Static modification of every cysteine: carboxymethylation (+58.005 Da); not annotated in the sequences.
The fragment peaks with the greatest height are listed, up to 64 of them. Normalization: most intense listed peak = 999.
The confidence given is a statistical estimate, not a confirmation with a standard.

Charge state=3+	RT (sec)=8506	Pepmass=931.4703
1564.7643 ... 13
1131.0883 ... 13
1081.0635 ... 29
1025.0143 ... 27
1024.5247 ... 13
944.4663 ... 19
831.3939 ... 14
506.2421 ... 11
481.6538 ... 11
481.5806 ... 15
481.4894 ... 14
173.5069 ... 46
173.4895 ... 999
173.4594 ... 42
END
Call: STQDTVIALDALSAYWILSHTTEEK, 0.90
Modified residues: none | Molecular formula: C124H194N30O43 | Calculated monoisotopic mass: 2791.3916 Da | Share of listed intensity explained: 8% | Cleavages seen: 6 of 24
Marked peaks:
y19 2+: 1081.0635
y8: 944.4663
y7: 831.3939
y13: 1564.7643
y18 2+: 1024.5247
y4: 506.2421

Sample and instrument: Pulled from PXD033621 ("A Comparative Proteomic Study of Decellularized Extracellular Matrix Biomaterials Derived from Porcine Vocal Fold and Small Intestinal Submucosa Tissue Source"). organism=Sus scrofa. Recorded for this sample: material: vocal fold; treatment: native (not decellularized). Enzyme: trypsin. Instrument used: Orbitrap Fusion.